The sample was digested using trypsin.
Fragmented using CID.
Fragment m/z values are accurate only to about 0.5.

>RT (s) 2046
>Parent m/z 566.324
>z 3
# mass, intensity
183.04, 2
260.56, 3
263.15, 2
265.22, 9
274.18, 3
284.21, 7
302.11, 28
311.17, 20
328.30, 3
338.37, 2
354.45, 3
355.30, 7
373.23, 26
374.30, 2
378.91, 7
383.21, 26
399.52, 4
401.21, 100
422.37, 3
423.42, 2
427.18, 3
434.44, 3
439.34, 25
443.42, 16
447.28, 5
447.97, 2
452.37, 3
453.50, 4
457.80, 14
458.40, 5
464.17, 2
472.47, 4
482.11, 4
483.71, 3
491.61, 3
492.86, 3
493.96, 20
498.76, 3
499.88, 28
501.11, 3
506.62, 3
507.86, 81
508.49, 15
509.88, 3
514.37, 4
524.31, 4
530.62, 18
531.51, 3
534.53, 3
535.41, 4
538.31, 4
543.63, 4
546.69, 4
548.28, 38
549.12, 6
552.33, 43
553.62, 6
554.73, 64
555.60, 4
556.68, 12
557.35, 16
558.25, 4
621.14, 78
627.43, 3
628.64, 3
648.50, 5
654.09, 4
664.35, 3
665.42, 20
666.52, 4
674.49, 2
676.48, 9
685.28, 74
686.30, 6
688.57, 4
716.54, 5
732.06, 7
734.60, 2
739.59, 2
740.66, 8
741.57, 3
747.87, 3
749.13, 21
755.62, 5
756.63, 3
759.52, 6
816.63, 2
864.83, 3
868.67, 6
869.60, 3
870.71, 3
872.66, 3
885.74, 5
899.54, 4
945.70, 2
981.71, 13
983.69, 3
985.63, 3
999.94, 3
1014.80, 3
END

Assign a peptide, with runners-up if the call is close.
EAQQLIEEQRVLLK 0.99

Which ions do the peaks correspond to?
ion	m/z
y(3)+	373.23
y(4)+	472.47
y(7)++	443.42
y(8)++	507.86
y(10)++	621.14
y(11)++	685.28
y(12)++	749.13
y(12)+++	499.88
b(3)-H2O+	311.17
b(4)-H2O+	439.34
b(5)-H2O+	552.33
b(6)-H2O+	665.42
y(3)+ isotope	374.30
b(6)-H2O+ isotope	666.52